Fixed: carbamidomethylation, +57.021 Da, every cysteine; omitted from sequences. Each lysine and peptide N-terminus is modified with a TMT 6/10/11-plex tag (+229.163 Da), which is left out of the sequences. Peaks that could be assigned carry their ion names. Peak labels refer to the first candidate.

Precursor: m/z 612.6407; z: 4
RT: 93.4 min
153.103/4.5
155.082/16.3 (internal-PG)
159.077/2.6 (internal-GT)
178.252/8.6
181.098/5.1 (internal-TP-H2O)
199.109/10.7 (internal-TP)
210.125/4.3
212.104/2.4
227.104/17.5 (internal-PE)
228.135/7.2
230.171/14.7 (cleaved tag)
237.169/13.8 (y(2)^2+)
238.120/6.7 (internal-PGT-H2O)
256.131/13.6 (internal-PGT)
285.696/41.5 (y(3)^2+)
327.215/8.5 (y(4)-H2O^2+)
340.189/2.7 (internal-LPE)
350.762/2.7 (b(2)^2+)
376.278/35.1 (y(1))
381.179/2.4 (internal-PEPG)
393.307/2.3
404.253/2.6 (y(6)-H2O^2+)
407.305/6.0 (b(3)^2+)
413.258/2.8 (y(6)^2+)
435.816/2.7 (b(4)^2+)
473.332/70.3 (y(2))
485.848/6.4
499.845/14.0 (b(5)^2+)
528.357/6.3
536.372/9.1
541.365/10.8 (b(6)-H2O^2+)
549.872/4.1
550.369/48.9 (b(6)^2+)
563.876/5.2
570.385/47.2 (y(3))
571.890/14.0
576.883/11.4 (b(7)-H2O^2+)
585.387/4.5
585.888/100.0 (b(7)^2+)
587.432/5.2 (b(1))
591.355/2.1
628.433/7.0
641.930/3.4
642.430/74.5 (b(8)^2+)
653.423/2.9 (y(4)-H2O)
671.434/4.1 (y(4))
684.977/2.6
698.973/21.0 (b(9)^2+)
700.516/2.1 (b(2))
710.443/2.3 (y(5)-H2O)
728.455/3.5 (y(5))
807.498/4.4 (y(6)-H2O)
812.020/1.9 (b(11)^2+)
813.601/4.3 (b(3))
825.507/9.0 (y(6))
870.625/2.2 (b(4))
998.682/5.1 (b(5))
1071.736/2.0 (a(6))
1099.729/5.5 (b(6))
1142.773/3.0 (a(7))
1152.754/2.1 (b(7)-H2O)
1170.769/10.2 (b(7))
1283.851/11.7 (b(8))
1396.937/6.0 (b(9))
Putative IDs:
  KLIGQTALLPEPGTPPK: 0.99
Modifications: only the fixed ones | Elemental formula: C105[13C]12H198N23[15N]3O29 | Matched intensity: 88% | Backbone bonds with an ion: 15 of 16 | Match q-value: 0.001 | Taxon: Desulfitobacterium hafniense

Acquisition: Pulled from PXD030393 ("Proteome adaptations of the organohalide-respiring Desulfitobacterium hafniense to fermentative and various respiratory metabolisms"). Sample: Desulfitobacterium hafniense DCB-2. Experimental condition: strain: DCB-2; material: cells; extract: OFF-Gel peptide fraction; fraction: 11. The digestion used trypsin. Instrument used: Orbitrap Fusion Lumos. Fragmentation used: HCD.